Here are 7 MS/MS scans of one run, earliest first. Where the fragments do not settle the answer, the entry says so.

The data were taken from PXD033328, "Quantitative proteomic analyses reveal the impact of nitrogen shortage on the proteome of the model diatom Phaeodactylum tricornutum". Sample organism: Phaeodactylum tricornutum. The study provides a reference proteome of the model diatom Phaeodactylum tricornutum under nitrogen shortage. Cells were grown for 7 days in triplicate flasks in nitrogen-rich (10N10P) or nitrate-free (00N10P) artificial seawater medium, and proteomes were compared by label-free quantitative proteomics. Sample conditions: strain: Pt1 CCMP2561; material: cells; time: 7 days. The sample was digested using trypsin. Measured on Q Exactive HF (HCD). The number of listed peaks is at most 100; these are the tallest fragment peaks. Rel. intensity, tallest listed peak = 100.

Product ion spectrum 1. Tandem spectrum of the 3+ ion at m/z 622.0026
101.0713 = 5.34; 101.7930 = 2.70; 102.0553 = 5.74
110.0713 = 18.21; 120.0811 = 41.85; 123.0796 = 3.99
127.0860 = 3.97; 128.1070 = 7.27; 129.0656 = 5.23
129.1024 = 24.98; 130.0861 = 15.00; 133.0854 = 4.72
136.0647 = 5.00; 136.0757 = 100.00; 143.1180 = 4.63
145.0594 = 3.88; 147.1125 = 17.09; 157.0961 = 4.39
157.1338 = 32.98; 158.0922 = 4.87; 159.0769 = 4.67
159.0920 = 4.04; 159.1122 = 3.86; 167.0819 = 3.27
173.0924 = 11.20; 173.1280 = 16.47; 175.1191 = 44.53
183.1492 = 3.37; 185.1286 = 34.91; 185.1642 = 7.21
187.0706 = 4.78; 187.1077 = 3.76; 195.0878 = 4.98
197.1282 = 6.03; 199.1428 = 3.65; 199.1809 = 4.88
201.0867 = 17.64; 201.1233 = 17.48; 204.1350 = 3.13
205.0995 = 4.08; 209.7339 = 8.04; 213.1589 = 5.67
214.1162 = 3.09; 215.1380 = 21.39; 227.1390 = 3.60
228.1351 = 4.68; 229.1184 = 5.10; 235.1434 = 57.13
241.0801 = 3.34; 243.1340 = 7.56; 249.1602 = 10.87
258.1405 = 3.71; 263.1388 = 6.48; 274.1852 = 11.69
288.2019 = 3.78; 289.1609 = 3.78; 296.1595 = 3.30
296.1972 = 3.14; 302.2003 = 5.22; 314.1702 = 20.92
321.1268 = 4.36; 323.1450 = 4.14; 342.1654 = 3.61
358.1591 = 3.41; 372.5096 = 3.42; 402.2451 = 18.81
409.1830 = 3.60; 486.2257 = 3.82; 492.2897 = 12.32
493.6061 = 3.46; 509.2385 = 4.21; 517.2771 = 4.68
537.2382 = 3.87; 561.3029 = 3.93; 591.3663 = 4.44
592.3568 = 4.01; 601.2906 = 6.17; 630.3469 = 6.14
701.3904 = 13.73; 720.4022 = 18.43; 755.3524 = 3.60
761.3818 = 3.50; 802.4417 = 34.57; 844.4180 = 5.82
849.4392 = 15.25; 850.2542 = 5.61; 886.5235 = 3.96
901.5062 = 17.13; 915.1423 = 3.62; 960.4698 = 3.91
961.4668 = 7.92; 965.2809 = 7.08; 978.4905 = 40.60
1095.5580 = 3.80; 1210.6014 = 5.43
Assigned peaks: y1 +R 175.1191, y2 +N 289.1609, y3 +I 402.2451, y4 +D 517.2771, y5 +I 630.3469, y6 +A 701.3904, y7 +T 802.4417, y8 +V 901.5062, y11 +N[Deamidated]GH 1210.6014, b2 +LA 185.1286, b3 +E 314.1702, y1-NH3 158.0922, b3-H2O 296.1595, a2 157.1338, internal VGA 228.1351, internal N[Deamidated]GHV 409.1830, imm E 102.0553, imm H 110.0713
Ranking:
  LAELVGAN[Deamidated]GHVTAIDINR [strong]
Molecular formula: C80H134N24O27

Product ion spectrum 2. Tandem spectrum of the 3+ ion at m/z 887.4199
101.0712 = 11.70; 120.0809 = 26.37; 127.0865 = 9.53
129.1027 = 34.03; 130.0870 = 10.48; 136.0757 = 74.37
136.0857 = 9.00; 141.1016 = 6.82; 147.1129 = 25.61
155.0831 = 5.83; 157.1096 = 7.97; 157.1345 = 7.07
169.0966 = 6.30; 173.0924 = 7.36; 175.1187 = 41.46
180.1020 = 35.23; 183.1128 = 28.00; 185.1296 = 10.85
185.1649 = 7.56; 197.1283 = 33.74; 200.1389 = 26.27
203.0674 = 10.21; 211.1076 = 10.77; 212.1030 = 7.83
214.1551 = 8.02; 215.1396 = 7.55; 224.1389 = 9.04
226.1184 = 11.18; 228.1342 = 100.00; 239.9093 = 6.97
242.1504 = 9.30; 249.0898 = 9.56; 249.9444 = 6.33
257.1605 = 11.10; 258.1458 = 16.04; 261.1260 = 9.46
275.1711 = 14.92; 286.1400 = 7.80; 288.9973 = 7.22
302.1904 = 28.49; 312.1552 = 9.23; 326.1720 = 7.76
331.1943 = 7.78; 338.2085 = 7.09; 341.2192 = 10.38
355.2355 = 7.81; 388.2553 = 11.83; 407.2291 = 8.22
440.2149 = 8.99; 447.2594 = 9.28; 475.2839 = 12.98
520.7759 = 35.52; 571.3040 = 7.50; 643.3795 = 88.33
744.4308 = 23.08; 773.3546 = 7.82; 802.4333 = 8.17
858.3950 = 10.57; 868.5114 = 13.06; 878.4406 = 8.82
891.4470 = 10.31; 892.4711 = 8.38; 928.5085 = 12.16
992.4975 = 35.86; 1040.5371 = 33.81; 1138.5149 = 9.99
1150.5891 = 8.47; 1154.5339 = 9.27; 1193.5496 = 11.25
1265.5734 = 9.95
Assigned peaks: y1 +K 147.1129, y2 +Q 275.1711, y3 +L 388.2553, y4 +S 475.2839, y6 +PA 643.3795, y7 +T 744.4308, y8 +M[Oxidation] 891.4470, y9 +T 992.4975, y11 +SA 1150.5891, b2 +LN 228.1342, b3 +L 341.2192, b5 +TE 571.3040, b7 +SD 773.3546, y1-H2O 129.1027, y1-NH3 130.0870, y2-H2O 257.1605, y2-NH3 258.1458, y9-CH4SO 928.5085, b2-NH3 211.1076, a2 200.1389, internal PA-CO 141.1016, internal AT-H2O 155.0831, internal AL-CO 157.1345, internal PA 169.0966, internal AT 173.0924, internal AL 185.1296, internal LT-H2O 197.1283, internal SD 203.0674, internal LQ-CO 214.1551, internal LT 215.1396, internal LQ 242.1504, internal TM[Oxidation] 249.0898, imm Q 101.0712, imm Y 136.0757
Ranking:
  LNLTESDYSDALADSATM[Oxidation]TPASLQK selected as M+2 [very strong]
Molecular formula: C111H180N28O45S

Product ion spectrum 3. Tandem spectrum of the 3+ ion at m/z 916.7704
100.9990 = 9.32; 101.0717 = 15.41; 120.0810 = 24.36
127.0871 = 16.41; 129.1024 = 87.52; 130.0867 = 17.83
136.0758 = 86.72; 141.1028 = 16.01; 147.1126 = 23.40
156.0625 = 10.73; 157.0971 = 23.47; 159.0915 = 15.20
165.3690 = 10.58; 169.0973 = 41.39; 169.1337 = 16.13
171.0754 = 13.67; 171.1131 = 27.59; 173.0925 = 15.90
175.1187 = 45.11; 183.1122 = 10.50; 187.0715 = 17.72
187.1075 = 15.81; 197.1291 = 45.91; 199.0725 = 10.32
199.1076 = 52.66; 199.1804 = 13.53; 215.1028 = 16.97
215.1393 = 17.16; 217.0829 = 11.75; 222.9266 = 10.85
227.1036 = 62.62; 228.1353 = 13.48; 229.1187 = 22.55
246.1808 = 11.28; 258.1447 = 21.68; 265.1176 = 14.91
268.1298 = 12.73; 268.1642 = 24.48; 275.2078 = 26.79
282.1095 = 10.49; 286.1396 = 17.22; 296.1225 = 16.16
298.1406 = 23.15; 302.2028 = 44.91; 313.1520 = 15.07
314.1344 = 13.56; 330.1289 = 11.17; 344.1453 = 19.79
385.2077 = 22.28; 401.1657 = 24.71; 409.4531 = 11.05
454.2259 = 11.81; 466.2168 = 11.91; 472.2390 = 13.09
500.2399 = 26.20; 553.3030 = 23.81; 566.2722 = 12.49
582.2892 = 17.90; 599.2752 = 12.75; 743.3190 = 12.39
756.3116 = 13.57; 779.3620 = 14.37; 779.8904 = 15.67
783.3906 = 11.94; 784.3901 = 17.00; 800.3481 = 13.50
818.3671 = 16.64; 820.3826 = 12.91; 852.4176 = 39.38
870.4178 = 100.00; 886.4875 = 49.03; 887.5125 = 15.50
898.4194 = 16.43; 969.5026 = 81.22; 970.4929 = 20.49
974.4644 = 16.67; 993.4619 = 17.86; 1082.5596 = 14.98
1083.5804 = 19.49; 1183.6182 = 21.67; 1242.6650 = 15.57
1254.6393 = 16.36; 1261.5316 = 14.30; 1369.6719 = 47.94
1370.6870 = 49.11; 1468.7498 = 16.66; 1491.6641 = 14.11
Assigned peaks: y1 +K 147.1126, y2 +K 275.2078, y4 +YD 553.3030, y6 +TE 783.3906, y7 +S 870.4178, y8 +V 969.5026, y9 +I 1082.5596, y10 +T 1183.6182, y11 +A 1254.6393, y12 +D 1369.6719, y13 +V 1468.7498, b2 +VG 157.0971, b4 +LD 385.2077, b5 +D 500.2399, y1-NH3 130.0867, y3-NH3^2 187.1075, y7-H2O 852.4176, b12-NH3 1261.5316, a2 129.1024, a5 472.2390, internal GLD 286.1396, internal DDV 330.1289, internal LDD 344.1453, internal GLDD 401.1657, imm Y 136.0758, y6 isotope 784.3901, y12 isotope 1370.6870
Ranking:
  VGLDDVYEGNSEVDATIVSTEYDKK selected as M+2 [moderate]
  VGLDDVYEGN[Deamidated]SEVDATIVSTEYDKK selected as M+1 [very weak]
Deamidation and a 13C precursor both add about 1 Da.

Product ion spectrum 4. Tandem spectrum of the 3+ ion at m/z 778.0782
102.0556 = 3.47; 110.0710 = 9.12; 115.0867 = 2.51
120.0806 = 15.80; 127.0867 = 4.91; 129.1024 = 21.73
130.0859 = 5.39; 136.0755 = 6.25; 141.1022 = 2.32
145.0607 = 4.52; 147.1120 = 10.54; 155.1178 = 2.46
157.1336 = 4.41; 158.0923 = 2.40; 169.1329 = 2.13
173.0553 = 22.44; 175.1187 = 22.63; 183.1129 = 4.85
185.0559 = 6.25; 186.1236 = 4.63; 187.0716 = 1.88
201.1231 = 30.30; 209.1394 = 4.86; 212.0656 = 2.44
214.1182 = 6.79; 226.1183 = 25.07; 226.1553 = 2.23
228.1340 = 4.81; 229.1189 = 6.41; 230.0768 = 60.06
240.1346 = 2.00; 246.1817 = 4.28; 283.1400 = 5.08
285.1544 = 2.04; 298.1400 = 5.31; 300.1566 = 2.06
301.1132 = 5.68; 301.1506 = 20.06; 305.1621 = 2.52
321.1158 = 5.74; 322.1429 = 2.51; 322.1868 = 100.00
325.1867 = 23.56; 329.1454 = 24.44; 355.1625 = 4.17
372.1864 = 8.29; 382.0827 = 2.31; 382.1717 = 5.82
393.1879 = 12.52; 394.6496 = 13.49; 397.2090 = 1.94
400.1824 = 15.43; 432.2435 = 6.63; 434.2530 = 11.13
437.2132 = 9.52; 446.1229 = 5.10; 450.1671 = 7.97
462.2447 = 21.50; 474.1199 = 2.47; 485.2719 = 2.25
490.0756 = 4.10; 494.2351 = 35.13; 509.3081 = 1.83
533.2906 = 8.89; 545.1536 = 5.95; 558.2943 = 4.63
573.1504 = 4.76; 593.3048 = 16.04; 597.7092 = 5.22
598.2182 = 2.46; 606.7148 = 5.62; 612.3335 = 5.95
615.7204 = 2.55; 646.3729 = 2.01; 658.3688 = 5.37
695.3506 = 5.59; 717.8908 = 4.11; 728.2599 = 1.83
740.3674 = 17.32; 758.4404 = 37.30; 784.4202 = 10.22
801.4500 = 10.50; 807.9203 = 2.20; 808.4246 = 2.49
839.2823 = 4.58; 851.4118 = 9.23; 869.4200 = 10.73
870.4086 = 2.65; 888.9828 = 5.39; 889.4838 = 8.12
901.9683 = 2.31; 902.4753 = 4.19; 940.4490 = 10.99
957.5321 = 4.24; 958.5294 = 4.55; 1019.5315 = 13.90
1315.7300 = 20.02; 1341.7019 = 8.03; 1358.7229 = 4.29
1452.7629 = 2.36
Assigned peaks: -
Ranking: none found

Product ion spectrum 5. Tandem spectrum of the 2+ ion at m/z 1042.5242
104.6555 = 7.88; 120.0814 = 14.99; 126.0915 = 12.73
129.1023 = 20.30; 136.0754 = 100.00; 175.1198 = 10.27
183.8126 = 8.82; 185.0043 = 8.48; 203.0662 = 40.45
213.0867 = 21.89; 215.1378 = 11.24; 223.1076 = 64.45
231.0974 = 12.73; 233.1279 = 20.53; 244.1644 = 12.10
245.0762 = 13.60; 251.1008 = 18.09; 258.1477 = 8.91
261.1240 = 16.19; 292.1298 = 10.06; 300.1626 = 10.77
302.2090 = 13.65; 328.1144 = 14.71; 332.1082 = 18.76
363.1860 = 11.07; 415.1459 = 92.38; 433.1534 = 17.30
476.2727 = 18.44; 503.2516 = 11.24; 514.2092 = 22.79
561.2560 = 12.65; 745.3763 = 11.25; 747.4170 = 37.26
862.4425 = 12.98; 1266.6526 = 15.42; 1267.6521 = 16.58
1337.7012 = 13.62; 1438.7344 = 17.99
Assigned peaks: y3 +SEK 363.1860, y4 +L 476.2727, y7 +GTI 747.4170, y8 +D 862.4425, y11 +YQI 1266.6526, y12 +A 1337.7012, y13 +T 1438.7344, b2 +SD 203.0662, b3 +E 332.1082, b4 +T 433.1534, y1-H2O 129.1023, y2-H2O 258.1477, b4-H2O 415.1459, b5-H2O 514.2092, internal ET-H2O 213.0867, internal LT 215.1378, internal ET 231.0974, internal DE 245.0762, internal YQ 292.1298, imm Y 136.0754, y11 isotope 1267.6521
Ranking:
  SDETVLTAYQIDGTILSEK selected as M+1 [very strong]
Molecular formula: C90H147N21O35

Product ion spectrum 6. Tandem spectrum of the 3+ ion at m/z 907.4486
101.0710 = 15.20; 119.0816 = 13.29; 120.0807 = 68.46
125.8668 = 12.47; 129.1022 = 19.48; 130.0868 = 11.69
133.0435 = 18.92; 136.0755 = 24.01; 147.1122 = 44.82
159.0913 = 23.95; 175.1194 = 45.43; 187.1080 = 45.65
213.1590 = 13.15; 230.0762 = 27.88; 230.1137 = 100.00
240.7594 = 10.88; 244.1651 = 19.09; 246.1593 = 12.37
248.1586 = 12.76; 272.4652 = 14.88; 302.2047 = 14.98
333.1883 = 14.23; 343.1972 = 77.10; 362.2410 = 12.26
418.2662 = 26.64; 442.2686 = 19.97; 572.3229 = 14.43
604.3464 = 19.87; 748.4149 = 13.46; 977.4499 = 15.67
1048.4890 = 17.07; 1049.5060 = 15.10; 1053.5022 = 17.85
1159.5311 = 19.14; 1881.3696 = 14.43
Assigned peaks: y1 +K 147.1122, y2 +T 248.1586, y4 +GL 418.2662, y5 +W 604.3464, y8 +DEE 977.4499, y9 +A 1048.4890, b2 +TQ 230.1137, b3 +L 343.1972, b4 +V 442.2686, y1-H2O 129.1022, y1-NH3 130.0868, y10-NH3 1159.5311, internal LV 213.1590, imm Q 101.0710, imm W 159.0913
Ranking:
  TQLVAWTSQGAQAAQQADEEWGLTK selected as M+3 [strong]
Molecular formula: C118H181N33O41

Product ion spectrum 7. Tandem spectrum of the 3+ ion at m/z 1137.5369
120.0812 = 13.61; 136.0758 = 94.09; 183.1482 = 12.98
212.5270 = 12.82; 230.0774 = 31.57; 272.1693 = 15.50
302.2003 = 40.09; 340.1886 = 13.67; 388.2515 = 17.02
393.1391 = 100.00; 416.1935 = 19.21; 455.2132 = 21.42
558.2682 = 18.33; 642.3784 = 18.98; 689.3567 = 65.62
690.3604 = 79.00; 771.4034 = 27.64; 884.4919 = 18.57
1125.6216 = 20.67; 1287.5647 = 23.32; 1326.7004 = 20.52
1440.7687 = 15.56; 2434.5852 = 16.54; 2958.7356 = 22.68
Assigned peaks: y3 +LQK 388.2515, y6 +YGY 771.4034, y7 +I 884.4919, y10 +GAL 1125.6216, b12 1287.5647, internal EDPL 455.2132, imm Y 136.0758
Ranking:
  LSVANKDEDAEDPLEDEEGLDGALIYGYLQK selected as M+1 [weak]